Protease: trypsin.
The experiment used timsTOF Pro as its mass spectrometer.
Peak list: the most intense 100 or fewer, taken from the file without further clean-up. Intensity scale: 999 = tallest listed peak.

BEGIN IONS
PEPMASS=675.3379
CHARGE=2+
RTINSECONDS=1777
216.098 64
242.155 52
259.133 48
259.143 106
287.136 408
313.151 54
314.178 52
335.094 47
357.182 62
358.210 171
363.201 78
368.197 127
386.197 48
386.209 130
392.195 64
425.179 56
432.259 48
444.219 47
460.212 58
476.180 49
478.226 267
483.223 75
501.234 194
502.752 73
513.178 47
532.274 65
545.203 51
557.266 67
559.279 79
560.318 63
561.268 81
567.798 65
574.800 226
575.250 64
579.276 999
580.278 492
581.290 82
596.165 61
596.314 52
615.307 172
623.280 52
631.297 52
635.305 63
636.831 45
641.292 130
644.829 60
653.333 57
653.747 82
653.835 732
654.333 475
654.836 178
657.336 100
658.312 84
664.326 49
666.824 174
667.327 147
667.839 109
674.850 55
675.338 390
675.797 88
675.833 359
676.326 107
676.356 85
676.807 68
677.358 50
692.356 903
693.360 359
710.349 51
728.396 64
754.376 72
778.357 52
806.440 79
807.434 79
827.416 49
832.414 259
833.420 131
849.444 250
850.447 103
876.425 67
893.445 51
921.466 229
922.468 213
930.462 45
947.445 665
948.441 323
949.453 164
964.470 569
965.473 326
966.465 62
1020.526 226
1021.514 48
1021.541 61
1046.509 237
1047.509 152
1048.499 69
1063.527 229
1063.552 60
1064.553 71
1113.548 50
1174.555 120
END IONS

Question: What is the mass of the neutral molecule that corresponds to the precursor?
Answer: 1348.661 Da, where the mass equals 2 times (m/z − 1.00728).

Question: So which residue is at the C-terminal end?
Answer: The residue is arginine (R).

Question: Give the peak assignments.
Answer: 363.20 y3, 478.23 y4, 579.28 y5, 692.36 y6, 849.44 y7, 964.47 y8, 1063.53 y9, 532.27 y9^2, 567.80 y10^2, 596.31 y11^2, 216.10 b3, 287.14 b4, 386.21 b5, 501.23 b6, 658.31 b7, 460.21 y4-H2O, 561.27 y5-H2O, 832.41 y7-NH3, 947.45 y8-NH3, 1046.51 y9-NH3, 559.28 y10-NH3^2, 1174.56 y11-NH3, 368.20 b5-H2O, 483.22 b6-H2O, 641.29 b7-NH3, 754.38 b8-NH3, 259.14 a4, 358.21 a5, 666.82 p-NH3^2, 675.34 p^2, 580.28 y5 M+1, 667.33 p-NH3^2 M+1, 675.83 p^2 M+1, 693.36 y6 M+1, 833.42 y7-NH3 M+1, 850.45 y7 M+1, 948.44 y8-NH3 M+1, 949.45 y8-NH3 M+2, 965.47 y8 M+1, 1047.51 y9-NH3 M+1

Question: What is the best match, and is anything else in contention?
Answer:
#1 TGGAVDR[+0.9840]LTDTSR: 90%

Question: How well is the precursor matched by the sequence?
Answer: Error +2.2 ppm vs. calculated m/z 675.3364.